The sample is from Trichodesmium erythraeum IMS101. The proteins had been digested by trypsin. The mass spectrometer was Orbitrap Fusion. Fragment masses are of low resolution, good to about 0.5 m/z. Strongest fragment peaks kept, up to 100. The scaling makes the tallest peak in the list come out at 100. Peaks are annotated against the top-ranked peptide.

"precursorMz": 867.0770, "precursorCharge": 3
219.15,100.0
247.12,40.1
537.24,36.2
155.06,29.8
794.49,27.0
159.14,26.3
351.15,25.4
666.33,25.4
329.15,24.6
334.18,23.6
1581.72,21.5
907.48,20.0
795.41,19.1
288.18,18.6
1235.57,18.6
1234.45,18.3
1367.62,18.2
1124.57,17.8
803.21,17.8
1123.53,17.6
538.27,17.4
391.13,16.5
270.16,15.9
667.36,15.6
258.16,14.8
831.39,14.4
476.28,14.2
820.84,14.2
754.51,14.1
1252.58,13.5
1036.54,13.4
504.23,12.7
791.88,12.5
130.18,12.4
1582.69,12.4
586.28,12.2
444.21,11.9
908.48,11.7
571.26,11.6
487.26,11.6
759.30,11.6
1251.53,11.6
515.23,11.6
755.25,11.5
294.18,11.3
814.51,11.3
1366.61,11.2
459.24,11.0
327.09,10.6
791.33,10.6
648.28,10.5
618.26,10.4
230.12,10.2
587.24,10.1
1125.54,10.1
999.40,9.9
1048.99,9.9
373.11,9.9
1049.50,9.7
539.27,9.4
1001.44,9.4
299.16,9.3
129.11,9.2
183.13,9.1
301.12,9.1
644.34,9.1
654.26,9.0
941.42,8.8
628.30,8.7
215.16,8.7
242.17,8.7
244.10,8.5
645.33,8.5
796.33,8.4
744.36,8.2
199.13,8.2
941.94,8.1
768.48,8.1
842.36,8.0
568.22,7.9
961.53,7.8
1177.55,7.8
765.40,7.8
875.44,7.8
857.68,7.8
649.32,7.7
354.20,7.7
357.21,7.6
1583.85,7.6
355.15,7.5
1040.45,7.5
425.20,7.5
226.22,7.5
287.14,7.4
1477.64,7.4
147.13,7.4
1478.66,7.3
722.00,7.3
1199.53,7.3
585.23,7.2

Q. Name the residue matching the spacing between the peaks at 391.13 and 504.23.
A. A residue mass of 113.08, that of leucine or isoleucine (L/I), matches the observed gap of 113.10.

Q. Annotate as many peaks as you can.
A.
  129.11 y1-H2O
  147.13 y1
  159.14 Imm-W
  219.15 a2
  247.12 b2
  294.18 y2
  334.18 b3 or y3-NH3
  351.15 y3
  373.11 b4-H2O
  391.13 b4
  476.28 a5
  504.23 b5
  537.24 y4
  538.27 y4 iso1
  585.23 b6-H2O
  648.28 y5-H2O
  666.33 y5
  791.33 y13²⁺
  794.49 y6
  875.44 y14-H2O²⁺
  907.48 y7
  908.48 y7 iso1
  941.42 y15²⁺
  999.40 y16²⁺
  1001.44 b9-NH3
  1036.54 y8
  1123.53 y9
  1177.55 y20²⁺
  1251.53 y10
  1366.61 y11
  1477.64 y12-NH3
  1478.66 y12-NH3 iso1
  1581.72 y13
  1582.69 y13 iso1

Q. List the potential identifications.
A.
1. M[Oxidation]VSGIVDNWSQDQSEIKEWGFK (99%)